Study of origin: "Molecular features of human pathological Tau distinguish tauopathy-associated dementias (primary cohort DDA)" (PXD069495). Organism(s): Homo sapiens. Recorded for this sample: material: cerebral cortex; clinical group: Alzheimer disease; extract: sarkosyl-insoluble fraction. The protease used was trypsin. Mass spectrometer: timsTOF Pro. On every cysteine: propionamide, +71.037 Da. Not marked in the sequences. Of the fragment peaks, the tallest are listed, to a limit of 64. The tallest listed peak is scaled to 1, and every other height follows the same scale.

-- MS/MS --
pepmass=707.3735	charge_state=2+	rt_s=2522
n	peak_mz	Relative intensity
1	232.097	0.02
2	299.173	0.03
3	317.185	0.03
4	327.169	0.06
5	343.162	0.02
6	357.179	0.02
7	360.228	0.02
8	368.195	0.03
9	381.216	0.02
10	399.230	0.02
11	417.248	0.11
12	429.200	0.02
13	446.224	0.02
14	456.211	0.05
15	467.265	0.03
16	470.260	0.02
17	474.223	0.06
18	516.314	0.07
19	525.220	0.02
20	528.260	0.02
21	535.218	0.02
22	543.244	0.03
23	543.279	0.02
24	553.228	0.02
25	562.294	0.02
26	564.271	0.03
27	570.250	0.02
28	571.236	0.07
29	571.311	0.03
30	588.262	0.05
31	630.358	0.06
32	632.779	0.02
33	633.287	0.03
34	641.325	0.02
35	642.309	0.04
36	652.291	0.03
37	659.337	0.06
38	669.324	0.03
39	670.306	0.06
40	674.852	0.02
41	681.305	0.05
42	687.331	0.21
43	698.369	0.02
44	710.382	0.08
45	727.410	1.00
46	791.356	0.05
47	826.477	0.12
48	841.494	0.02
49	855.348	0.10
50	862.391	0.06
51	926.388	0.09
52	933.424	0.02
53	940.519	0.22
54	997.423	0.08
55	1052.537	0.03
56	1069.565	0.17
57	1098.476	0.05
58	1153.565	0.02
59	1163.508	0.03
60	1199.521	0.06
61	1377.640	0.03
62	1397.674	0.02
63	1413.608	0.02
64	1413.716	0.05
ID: SGSLENVPNVGVNK
Estimated probability: 99%
Modified residues: none
Molecular formula: C59H100N18O22
Mass error: +4.6 ppm
Bonds covered: 9 of 13
Protein: Biliverdin reductase A (BLVRA, P53004)
Observed mass: 1412.732 Da
Stretches of unproven order: S1-S3, V12-K14
Ions assigned: 727.410 (y7) | 940.519 (y9) | 687.331 (b7) | 1069.565 (y10) | 826.477 (y8) | 417.248 (y4) | 710.382 (y7-NH3) | 571.236 (b6-NH3) | 516.314 (y5) | 670.306 (b7-NH3) | 659.337 (a7) | 327.169 (b4-H2O) | 474.223 (b5) | 630.358 (y6) | 456.211 (b5-H2O) | 588.262 (b6) | 467.265 (internal PNVGV) | 368.195 (internal PNVG) | 669.324 (b7-H2O) | 1052.537 (y10-NH3) | 232.097 (b3) | 570.250 (b6-H2O) | 343.162 (internal ENV) | 360.228 (y3) | 357.179 (internal LEN) | 446.224 (a5) | 698.369 (prec-H2O++)
Probable second peptide in the scan: ITTTAACMM[Oxidation]DLR (2+, m/z 707.33): 681.305 (y5) | 855.348 (y6) | 926.388 (y7) | 997.423 (y8) | 1098.476 (y9) | 1199.521 (y10)